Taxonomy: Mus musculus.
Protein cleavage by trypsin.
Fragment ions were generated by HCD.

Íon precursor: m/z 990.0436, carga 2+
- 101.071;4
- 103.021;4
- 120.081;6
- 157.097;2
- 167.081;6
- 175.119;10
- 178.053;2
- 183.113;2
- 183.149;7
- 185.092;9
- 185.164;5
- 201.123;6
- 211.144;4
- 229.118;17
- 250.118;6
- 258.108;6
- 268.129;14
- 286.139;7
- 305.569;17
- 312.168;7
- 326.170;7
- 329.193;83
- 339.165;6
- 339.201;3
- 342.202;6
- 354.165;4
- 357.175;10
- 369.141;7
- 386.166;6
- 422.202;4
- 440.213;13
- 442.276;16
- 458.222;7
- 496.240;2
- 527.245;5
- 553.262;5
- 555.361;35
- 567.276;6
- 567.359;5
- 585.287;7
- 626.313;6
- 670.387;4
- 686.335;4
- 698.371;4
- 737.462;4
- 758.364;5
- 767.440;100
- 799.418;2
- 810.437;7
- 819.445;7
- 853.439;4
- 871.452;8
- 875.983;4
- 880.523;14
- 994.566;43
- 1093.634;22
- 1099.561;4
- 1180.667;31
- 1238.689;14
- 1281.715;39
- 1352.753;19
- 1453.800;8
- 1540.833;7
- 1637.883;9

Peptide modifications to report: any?
No modification to report.

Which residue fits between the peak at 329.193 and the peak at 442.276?
The step is 113.083; leucine or isoleucine (L/I) has residue mass 113.084 and matches it.

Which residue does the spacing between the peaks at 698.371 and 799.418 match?
Observed 101.047, residue mass 101.048, matched to threonine (T).

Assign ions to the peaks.
175.119 is y1 | 329.193 is y3 | 442.276 is y4 | 555.361 is y5 | 670.387 is y6 | 767.440 is y7 | 880.523 is y8 | 994.566 is y9 | 1093.634 is y10 | 1180.667 is y11 | 1281.715 is y12 | 1352.753 is y13 | 1453.800 is y14 | 1540.833 is y15 | 1637.883 is y16 | 819.445 is y16^2 | 875.983 is y17^2 | 229.118 is b2 | 342.202 is b3 | 698.371 is b7 | 799.418 is b8 | 1099.561 is b11 | 312.168 is y3-17 | 810.437 is y16-18^2 | 201.123 is a2 | 157.097 is internal PS-28 | 167.081 is internal PS-18 | 183.149 is internal LP-28 | 185.092 is internal PS | 211.144 is internal LP | 268.129 is internal PST-18 | 286.139 is internal PST | 326.170 is internal DLP | 357.175 is internal PSTA | 440.213 is internal NIPD | 458.222 is internal PSTAT

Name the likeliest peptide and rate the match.
LDLPSTATSVNIPDLLPGR (0.99)

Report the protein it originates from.
Fibronectin (Fn1, P11276), residues 765 to 783.

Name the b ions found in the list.
b2, b3, b7, b8 and b11.

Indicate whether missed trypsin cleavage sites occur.
Count: 0.